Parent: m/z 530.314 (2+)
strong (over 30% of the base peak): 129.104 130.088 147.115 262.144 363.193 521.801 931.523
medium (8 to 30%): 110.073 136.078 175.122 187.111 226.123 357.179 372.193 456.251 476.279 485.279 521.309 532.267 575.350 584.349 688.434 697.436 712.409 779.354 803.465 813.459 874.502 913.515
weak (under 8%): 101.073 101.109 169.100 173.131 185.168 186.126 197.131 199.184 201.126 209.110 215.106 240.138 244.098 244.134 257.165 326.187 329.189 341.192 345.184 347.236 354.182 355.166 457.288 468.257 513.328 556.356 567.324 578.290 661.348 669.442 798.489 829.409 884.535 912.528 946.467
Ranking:
#1 KGADIVITDK (99%)
Modifications: none | Formula: C46H82N12O16 | Matched intensity: 76% | Backbone bonds with an ion: 9 of 9
Assignments: a1 at 101.109, y1-H2O at 129.104, y1-NH3 at 130.088, y1 at 147.115, b2-NH3 at 169.100, b2 at 186.126, b3-NH3 at 240.138, int GAD at 244.098, y2-H2O at 244.134, b3 at 257.165, y2 at 262.144, y3-H2O at 345.184, b4-H2O at 354.182, b4-NH3 at 355.166, int GADI at 357.179, y3 at 363.193, b4 at 372.193, b5-NH3 at 468.257, y4 at 476.279, b5 at 485.279, precursor-H2O^2 at 521.309, precursor-NH3^2 at 521.801, a6 at 556.356, b6-NH3 at 567.324, y5 at 575.350, b6 at 584.349, a7 at 669.442, y6 at 688.434, b7 at 697.436, b8 at 798.489, y7 at 803.465, y8 at 874.502, b9 at 913.515, y9 at 931.523

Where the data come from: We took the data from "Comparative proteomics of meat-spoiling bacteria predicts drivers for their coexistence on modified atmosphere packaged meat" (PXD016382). The sample: material: bacterial cells; medium: meat simulation medium; time: exponential growth phase. Peptides were produced with trypsin as the protease. These are HCD spectra acquired on Q Exactive HF-X.